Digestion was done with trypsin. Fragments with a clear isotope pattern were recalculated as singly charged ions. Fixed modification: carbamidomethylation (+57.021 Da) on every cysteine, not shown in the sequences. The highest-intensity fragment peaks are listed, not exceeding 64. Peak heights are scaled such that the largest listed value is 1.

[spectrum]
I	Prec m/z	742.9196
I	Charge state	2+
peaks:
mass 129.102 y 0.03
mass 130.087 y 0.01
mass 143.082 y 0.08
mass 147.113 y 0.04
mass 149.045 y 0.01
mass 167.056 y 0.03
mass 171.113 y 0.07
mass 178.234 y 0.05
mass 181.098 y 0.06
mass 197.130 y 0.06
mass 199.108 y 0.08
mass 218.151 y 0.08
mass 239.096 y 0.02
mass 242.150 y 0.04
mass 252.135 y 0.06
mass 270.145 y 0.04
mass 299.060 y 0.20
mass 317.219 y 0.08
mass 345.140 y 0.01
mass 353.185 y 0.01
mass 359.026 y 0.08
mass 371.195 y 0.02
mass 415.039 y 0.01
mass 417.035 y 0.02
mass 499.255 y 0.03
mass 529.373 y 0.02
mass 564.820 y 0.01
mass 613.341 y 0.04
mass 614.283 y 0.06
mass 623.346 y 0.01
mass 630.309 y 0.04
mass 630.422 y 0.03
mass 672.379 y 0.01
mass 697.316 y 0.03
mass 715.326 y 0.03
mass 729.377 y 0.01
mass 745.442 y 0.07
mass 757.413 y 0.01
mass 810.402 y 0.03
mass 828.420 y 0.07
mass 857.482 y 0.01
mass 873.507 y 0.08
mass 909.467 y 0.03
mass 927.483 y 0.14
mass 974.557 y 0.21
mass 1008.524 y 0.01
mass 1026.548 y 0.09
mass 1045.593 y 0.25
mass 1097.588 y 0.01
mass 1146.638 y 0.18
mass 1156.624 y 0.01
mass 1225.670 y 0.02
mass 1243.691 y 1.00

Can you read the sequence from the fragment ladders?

Taking the precursor at m/z 742.9196 with its charge of 2+, we get a neutral mass of 1483.825 Da.

The y series is read from the C-terminus and starts from water plus a proton (19.018):
y1 147.113: +128.095 = K
y2 218.151: +71.038 = A
y3 317.219: +99.068 = V
y5 529.373: +212.154 = a mass that would fit L/I + V
y6 630.422: +101.049 = T
y7 745.442: +115.020 = D
y8 873.507: +128.065 = Q
y9 974.557: +101.050 = T
y10 1045.593: +71.036 = A
y11 1146.638: +101.045 = T
y12 1243.691: +97.053 = P
Step from the last y ion to MH+: 241.14 = a mass that would fit L/I + Q

Series: b; read from: N-terminus; start: a proton (1.007):
b2 143.082: +142.075 = maybe A + A
b3 242.150: +99.068 = V

Combined: {142.075}VPTATQDT{212.154}VAK. These steps give only the mass of each gap.

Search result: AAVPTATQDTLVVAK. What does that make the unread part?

142.075: AA, 142.074 by calculation
212.154: LV, 212.152 by calculation
The peptide's calculated mass is 1483.825 Da.

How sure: 99%
What each peak is:
  129.10 y1-H2O
  130.09 y1-NH3
  143.08 b2
  147.11 y1
  171.11 int AV
  181.10 int PT-H2O
  197.13 int VP
  199.11 int PT
  218.15 y2
  242.15 b3
  252.14 int PTA-H2O
  270.15 int PTA
  317.22 y3
  345.14 int TQD
  371.20 int PTAT
  499.26 int PTATQ
  529.37 y5
  564.82 y11-H2O(2+)
  613.34 y12-H2O(2+)
  614.28 int PTATQD
  630.42 y6
  745.44 y7
  873.51 y8
  974.56 y9
  1045.59 y10
  1146.64 y11
  1225.67 y12-H2O
  1243.69 y12